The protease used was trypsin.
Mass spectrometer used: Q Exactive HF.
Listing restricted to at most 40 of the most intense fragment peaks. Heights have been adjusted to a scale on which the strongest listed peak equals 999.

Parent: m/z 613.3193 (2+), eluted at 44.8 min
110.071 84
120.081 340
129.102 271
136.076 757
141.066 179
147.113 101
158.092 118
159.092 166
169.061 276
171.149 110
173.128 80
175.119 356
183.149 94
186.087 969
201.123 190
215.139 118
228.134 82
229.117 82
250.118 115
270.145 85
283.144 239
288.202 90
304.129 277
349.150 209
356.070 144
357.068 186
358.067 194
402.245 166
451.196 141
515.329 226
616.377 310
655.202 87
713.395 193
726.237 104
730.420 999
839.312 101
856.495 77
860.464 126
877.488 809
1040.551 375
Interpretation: ANYFNTLNLR
ID confidence: secure, 99%
Modifications: none; Calculated monoisotopic mass: 1224.6251 Da; Precursor mass error: -0.9 ppm; Neutral mass: 1224.624 Da
Assigned peaks:
120.081: immonium F
136.076: immonium Y
158.092: a2
169.061: b2-NH3
175.119: y1
186.087: b2
215.139: TL internal
228.134: LN internal
288.202: y2
349.150: b3
402.245: y3
515.329: y4
616.377: y5
713.395: y6-NH3
730.420: y6
860.464: y7-NH3
877.488: y7
1040.551: y8